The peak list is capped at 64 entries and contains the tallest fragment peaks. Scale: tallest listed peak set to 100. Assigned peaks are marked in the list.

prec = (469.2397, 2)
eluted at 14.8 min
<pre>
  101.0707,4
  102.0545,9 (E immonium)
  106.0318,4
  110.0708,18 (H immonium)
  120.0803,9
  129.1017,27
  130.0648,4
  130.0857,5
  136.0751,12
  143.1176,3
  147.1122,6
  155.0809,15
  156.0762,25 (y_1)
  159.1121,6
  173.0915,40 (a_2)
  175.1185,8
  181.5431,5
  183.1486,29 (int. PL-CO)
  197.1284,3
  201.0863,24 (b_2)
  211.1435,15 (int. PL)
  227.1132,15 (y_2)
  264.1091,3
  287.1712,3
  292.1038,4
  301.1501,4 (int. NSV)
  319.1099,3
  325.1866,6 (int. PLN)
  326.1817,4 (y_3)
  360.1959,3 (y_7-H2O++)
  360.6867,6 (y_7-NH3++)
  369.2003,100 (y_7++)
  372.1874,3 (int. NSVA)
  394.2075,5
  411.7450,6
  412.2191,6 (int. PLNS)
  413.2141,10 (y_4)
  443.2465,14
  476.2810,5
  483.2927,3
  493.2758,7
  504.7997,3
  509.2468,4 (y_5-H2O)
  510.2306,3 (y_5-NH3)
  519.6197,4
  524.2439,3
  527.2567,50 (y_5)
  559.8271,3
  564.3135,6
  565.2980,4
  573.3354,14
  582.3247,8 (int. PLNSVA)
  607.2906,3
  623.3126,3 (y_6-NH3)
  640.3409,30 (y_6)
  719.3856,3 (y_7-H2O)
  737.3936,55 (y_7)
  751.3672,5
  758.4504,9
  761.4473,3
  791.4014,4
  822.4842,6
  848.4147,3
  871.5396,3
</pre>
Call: AEPLNSVAH
ID confidence: confident, 99%
Mods: none | Molecular formula: C40H64N12O14 | Calculated mass: 936.4665 Da | Precursor error: -1.8 ppm | Cleavages seen: 7 of 8 | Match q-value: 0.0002 | From protein: U6 snRNA-associated Sm-like protein LSm8 (LSM8, O95777) | Protein positions: 88-96 | Organism: Homo sapiens | Neutral mass: 936.465 Da | Stretches of unproven order: A1-E2

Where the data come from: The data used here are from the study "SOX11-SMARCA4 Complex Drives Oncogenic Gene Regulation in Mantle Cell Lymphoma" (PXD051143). Sample species: Homo sapiens. Experimental condition: strain: JVM2; material: nuclear protein extract; genotype: BioID2-SOX11 fusion; treatment: doxycycline 0.1 ug/mL and biotin 50 uM; time: 24 h; extract: streptavidin pull-down of biotinylated proteins. Digested with trypsin. Instrument = Orbitrap Fusion Lumos; fragmentation = HCD.